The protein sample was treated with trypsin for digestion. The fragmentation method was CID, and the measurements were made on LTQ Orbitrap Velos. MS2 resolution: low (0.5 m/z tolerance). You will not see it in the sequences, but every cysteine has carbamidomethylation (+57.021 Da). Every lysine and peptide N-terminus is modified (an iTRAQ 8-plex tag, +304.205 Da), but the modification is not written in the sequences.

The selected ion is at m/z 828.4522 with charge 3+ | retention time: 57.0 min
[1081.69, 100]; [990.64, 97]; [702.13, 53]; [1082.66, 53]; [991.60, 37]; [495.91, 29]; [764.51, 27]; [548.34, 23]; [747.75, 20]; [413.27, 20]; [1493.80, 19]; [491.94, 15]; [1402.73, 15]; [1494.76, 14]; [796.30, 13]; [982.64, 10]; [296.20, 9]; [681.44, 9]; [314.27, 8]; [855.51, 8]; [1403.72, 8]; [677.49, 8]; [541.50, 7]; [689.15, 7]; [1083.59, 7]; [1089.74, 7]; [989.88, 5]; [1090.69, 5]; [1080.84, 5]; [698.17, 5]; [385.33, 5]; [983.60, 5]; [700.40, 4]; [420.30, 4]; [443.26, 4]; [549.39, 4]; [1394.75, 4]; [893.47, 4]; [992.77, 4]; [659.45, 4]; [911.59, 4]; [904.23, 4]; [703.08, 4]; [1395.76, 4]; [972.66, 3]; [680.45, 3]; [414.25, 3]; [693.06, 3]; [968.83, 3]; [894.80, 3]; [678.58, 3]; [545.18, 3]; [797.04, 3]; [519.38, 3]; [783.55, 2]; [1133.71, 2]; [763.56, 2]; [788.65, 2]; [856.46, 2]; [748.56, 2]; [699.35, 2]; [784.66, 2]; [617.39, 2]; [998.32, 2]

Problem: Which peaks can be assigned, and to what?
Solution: b6++ at 491.94; y6++ at 495.91; b2 at 519.38; y2 at 548.34; y2 iso1 at 549.39; y3-H2O at 659.45; y3 at 677.49; y3 iso1 at 678.58; b10++ at 698.17; y10++ at 702.13; b11++ at 747.75; b4 at 783.55; b12++ at 796.30; b14++ at 904.23; b5 at 911.59; y6-H2O at 972.66; b6 at 982.64; b6 iso1 at 983.60; y6 at 990.64; y6 iso1 at 991.60; b7 at 1081.69; b7 iso1 at 1082.66; y7 at 1089.74; y7 iso1 at 1090.69; b10 at 1394.75; b10 iso1 at 1395.76; y10 at 1402.73; y10 iso1 at 1403.72; b11 at 1493.80; b11 iso1 at 1494.76

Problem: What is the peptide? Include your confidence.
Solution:
  TITYQAVPSEVPSEEPK - 0.99

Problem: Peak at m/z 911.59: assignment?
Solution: The peak at m/z 911.59 is b5: the first 5 residues (TITYQ), charge 1+.

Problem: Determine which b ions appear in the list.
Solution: b2, b4, b5, b6, b7, b10, b11, b12 and b14.

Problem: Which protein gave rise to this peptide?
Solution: Eukaryotic translation initiation factor 2A (Eif2a, A0A8I6GH40, Rattus norvegicus), residues 472 to 488.